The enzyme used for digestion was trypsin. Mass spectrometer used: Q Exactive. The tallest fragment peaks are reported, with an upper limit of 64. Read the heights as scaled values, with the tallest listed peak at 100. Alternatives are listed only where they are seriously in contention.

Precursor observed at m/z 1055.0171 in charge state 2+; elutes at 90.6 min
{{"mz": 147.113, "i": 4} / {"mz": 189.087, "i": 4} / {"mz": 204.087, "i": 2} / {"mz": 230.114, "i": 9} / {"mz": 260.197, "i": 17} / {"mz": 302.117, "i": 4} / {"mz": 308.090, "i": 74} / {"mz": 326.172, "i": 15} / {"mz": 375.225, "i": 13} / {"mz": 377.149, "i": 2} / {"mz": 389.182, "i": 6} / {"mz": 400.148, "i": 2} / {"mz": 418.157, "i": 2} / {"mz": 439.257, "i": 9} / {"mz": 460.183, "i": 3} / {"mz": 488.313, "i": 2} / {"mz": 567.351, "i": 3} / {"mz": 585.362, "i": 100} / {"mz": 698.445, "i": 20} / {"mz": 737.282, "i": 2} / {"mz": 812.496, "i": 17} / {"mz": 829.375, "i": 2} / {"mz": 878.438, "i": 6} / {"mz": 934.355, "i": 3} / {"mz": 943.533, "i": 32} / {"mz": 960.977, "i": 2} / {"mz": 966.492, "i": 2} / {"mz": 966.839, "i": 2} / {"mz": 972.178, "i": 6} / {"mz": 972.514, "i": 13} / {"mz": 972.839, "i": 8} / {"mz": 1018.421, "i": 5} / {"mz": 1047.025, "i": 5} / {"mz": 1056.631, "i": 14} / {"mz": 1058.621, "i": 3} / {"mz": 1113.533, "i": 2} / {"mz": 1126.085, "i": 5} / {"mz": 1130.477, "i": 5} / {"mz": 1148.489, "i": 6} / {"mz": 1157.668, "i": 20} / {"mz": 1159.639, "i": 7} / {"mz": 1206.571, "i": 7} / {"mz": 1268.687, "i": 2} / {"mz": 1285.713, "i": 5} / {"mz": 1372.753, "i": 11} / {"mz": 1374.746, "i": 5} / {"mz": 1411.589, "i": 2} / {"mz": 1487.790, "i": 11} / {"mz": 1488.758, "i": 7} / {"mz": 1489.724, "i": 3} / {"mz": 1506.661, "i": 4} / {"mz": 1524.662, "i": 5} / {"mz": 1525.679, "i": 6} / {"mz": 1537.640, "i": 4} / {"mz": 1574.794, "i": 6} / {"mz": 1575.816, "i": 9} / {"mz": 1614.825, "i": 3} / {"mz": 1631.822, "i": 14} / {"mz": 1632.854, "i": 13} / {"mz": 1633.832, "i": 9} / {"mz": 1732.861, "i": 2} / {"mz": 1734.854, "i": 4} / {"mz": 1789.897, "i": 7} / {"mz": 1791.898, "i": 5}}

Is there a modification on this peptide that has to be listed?
Nope.

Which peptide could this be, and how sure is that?
TSMGTGSDSQTIMNLPIDLK
Match confidence: high

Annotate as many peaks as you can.
147.113,y1+
260.197,y2+
375.225,y3+
488.313,y4+
585.362,y5+
698.445,y6+
812.496,y7+
943.533,y8+
1056.631,y9+
1157.668,y10+
1285.713,y11+
1372.753,y12+
1487.790,y13+
1574.794,y14+
1631.822,y15+
1732.861,y16+
1789.897,y17+
960.977,y18++
189.087,b2+
377.149,b4+
737.282,b8+
1411.589,b14+
1524.662,b15+
567.351,y5-H2O+
1268.687,y11-NH3+
1614.825,y15-NH3+
302.117,b3-H2O+
460.183,b5-H2O+
934.355,b10-H2O+
1148.489,b12-H2O+
1506.661,b15-H2O+
230.114,internal QT
326.172,internal PID
418.157,internal SDSQ
439.257,internal LPID

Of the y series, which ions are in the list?
y1, y2, y3, y4, y5, y6, y7, y8, y9, y10, y11, y12, y13, y14, y15, y16, y17 and y18.